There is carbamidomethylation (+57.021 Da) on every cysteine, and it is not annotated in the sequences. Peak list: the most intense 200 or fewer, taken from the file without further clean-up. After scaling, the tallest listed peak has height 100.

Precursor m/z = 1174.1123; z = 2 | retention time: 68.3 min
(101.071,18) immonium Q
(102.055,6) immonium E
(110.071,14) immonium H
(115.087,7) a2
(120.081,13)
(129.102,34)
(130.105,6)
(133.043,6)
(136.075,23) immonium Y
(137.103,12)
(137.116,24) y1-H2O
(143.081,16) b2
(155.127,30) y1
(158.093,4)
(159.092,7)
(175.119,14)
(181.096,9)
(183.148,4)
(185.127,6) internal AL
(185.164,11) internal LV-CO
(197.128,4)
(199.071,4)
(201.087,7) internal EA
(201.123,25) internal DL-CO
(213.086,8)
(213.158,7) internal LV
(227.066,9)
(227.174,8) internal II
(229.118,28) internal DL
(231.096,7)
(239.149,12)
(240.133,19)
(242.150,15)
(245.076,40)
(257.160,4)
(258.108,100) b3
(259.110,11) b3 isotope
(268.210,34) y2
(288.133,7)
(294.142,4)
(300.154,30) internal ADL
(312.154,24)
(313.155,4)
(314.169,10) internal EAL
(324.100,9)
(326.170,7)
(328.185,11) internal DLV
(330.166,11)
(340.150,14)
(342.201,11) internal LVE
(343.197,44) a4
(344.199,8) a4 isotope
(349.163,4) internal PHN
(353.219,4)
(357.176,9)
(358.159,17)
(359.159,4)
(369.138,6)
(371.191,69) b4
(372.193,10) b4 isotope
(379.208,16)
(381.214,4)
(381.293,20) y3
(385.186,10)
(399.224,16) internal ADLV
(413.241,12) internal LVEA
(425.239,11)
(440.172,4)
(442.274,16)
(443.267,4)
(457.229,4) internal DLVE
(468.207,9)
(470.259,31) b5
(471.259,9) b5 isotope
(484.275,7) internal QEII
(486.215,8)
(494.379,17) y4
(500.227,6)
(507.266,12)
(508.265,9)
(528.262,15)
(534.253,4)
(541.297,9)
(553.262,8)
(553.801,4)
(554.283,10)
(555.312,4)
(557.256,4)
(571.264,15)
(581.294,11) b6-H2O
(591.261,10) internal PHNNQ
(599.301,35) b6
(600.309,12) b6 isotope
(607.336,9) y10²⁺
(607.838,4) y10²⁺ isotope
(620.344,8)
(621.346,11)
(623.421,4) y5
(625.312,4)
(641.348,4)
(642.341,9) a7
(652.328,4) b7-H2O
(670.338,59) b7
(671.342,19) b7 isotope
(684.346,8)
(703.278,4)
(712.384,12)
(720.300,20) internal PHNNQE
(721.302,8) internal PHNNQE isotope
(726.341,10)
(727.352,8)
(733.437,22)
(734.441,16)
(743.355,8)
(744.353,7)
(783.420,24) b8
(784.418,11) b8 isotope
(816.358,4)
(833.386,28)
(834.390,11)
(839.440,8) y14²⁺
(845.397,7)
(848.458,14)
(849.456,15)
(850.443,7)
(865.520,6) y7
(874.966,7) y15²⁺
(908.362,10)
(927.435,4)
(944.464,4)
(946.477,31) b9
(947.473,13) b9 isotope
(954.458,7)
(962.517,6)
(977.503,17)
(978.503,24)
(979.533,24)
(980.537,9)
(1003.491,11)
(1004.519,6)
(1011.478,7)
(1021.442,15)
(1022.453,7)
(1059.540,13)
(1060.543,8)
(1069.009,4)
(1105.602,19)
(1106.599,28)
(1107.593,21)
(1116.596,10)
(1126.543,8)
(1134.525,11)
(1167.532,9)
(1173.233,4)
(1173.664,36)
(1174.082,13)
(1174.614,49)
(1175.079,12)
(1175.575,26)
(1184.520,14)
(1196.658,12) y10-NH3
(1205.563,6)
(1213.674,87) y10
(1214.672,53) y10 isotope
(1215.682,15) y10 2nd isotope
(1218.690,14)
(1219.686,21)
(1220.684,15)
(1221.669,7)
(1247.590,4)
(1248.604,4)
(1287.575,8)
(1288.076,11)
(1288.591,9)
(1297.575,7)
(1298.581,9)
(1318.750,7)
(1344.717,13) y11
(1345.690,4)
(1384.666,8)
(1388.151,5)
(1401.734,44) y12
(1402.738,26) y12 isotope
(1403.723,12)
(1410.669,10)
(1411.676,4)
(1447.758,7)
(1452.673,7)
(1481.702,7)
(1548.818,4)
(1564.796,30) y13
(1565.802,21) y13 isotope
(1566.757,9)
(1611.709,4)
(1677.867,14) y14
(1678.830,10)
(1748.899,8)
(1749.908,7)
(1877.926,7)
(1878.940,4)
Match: AADLVEALYGMPHNNQEIILK[Label:13C(6)15N(2)] (confidence 0.99)
Molecular formula: C98[13C]6H167N25[15N]2O32S; Theoretical neutral mass: 2346.2133 Da; Explained intensity: 48%; Bond coverage: 16 of 20; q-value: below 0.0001; Precursor neutral mass: 2346.210 Da

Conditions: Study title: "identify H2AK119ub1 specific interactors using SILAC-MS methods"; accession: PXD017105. Species of origin: Homo sapiens. Protease for the digest: trypsin. Data were collected with HCD fragmentation on Q Exactive.